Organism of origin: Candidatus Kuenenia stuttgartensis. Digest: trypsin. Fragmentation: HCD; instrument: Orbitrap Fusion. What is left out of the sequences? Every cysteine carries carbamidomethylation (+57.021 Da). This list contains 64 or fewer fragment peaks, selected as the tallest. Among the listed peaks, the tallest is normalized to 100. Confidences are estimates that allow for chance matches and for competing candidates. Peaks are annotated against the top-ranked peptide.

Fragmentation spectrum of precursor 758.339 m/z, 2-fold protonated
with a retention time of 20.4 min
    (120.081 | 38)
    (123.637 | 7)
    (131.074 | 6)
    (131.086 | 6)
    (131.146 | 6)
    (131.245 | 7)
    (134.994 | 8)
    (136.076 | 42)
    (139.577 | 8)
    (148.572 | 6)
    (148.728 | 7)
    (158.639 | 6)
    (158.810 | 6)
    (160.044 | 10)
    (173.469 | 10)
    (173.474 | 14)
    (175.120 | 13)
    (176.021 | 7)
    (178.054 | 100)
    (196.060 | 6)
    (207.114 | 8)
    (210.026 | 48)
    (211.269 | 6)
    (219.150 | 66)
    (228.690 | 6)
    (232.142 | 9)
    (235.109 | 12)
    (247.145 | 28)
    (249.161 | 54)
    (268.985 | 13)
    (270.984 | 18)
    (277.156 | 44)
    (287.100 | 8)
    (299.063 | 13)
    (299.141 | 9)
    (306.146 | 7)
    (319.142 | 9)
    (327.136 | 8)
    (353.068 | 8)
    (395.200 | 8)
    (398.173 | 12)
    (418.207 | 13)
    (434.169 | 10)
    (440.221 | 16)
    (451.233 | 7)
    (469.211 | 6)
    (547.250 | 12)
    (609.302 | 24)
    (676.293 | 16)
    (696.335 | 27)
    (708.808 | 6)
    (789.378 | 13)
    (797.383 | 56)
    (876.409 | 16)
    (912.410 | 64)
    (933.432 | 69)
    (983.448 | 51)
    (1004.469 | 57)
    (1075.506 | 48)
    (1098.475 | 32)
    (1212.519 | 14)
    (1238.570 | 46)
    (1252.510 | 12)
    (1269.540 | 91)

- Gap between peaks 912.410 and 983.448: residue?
  Delta = 71.038; match: alanine (A) (residue mass 71.037).

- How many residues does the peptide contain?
  The peptide is 14 residues long.

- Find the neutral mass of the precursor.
  1514.663 Da, i.e. (m/z − 1.00728) × 2.

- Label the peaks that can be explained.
  y1+ = 175.12 | y3+ = 451.23 | y5+ = 609.30 | y6+ = 696.34 | y7+ = 797.38 | y8+ = 912.41 | y9+ = 983.45 | y10+ = 1098.48 | y12+ = 1269.54 | y13++ = 708.81 | b2+ = 247.15 | b4+ = 418.21 | b12+ = 1212.52 | y12-NH3+ = 1252.51 | a2+ = 219.15 | int(GND) = 287.10 | int(GTF) = 306.15 | int(FGN) = 319.14 | int(FGND) = 434.17 | immonium F = 120.08

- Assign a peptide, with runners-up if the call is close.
  VFGNDADTSGTFER (very high)

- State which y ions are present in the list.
  y1, y3, y5, y6, y7, y8, y9, y10, y12 and y13.

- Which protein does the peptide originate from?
  Putative bacteriochlorophyllide d C-8(2)-methyltransferase (KsCSTR_27570, Q1Q0N1, Kuenenia stuttgartiensis), residues 324 to 337; number of other genes with the same peptide: 1.